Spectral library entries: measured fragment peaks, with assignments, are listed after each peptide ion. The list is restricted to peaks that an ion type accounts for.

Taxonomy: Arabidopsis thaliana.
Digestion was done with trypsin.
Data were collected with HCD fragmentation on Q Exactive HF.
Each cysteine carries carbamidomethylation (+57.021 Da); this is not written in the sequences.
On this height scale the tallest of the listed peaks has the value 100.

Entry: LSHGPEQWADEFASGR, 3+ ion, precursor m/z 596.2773
102.055	40	imm E
110.072	36	imm H
120.081	52	imm F
159.092	100	imm W
173.129	8	a2
175.119	25	y1
183.112	30	b2-H2O
201.123	23	b2
232.140	9	y2
319.172	31	y3
390.210	62	y4
395.198	9	b4
459.701	8	b8-NH3²⁺
468.221	8	b8²⁺
537.280	63	y5
621.306	11	b6
648.312	9	y6-H2O
649.306	13	y6-NH3
666.315	34	y6
749.361	46	b7
764.325	26	y7-NH3
781.356	69	y7
852.380	40	y8
Confidence: 99%

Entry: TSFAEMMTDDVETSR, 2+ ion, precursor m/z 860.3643
104.053	2	imm M
120.081	75	imm F
161.092	9	a2
171.077	7	b2-H2O
173.092	3	internal AE-CO
175.120	8	y1
189.087	19	b2
191.118	9	internal FA-CO
201.087	12	internal AE
207.113	4	internal SF-CO
213.087	2	internal ET-H2O
219.113	18	internal FA
231.098	1	internal ET
233.095	3	internal MT
235.109	6	internal SF
261.090	4	internal EM
262.151	11	y2
288.134	2	internal SFA-H2O
306.145	8	internal SFA
318.145	64	b3-H2O
332.127	10	internal AEM
336.155	36	b3
348.155	23	internal FAE
363.200	20	y3
379.198	5	a4
389.182	11	b4-H2O
407.192	23	b4
435.186	6	internal SFAE
479.195	8	internal FAEM
492.241	26	y4
508.244	7	a5
518.224	21	b5-H2O
536.235	19	b5
591.308	26	y5
649.264	14	b6-H2O
667.273	13	b6
706.338	24	y6
780.303	2	b7-H2O
798.313	2	b7
821.365	33	y7
904.403	4	y8-H2O
922.411	99	y8
1035.434	4	y9-H2O
1053.452	100	y9
1166.485	3	y10-H2O
1184.492	88	y10
1295.521	8	y11-H2O
1313.535	51	y11
1384.573	34	y12
1531.643	5	y13
Confidence: 99%

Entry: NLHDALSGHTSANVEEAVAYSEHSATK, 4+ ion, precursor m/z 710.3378
102.055	37	imm E
110.072	39	imm H
129.103	6	y1-H2O
130.086	5	y1-NH3
136.076	79	imm Y
143.118	6	internal AV-CO
147.113	18	y1
171.113	5	internal AV
200.139	36	a2
228.133	13	b2
229.116	5	internal VE
241.082	5	internal EE-H2O
248.161	5	y2
253.092	6	internal HD
259.092	15	internal EE
330.130	5	internal EEA
347.181	6	b3-H2O
365.193	15	b3
380.183	4	y7²⁺
406.229	15	y4
461.716	25	y8²⁺
473.231	20	b9²⁺
480.218	12	b4
497.236	26	y9²⁺
516.244	6	b15³⁺
516.582	7	b15³⁺ 13C
523.755	6	b10²⁺
543.289	18	y5
546.764	15	y10²⁺
551.257	5	b5
559.261	8	b16³⁺
567.264	5	b11²⁺
582.285	5	y11²⁺
582.943	6	b17³⁺
602.793	7	b12²⁺
646.813	4	y12²⁺
659.809	50	b13²⁺
664.342	5	b6
672.328	23	y6
700.346	4	b14-H2O²⁺
705.833	8	parent-H2O⁴⁺
706.083	18	parent-NH3⁴⁺
759.364	60	y7
773.864	53	b15²⁺
808.392	5	b8
825.389	5	y24³⁺
829.371	14	b16-H2O²⁺
829.878	17	b16-NH3²⁺
838.389	63	b16²⁺
864.900	17	b17-H2O²⁺
873.904	65	b17²⁺
896.908	5	y17²⁺
904.414	5	y8-H2O
922.426	88	y8
958.968	5	b19²⁺
975.450	5	y9-H2O
993.464	100	y9
1092.539	27	y10
1163.551	6	y11
1164.563	6	y11 13C
1292.600	4	y12
1421.633	5	y13
Confidence: 99%

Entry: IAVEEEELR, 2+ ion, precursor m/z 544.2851
102.055	5	imm E
143.118	5	internal AV-CO
157.133	46	a2
171.112	5	internal AV
175.119	30	y1
185.129	91	b2
201.124	16	internal VE-CO
229.118	16	internal VE
284.198	6	b3
288.204	16	y2
417.245	6	y3
546.289	20	y4
675.332	56	y5
786.359	8	y6-H2O
804.376	94	y6
903.444	100	y7
974.481	53	y8
Confidence: 99%

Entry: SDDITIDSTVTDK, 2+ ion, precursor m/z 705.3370
129.102	12	y1-H2O
147.112	6	y1
175.071	7	a2
203.066	22	b2
318.092	100	b3
363.188	8	y3
403.184	11	internal DSTV
532.229	9	b5
650.330	7	y6
696.330	49	parent-H2O²⁺
696.824	64	parent-NH3²⁺
765.363	37	y7
878.439	26	y8
979.496	72	y9
1092.577	6	y10
Confidence: 99%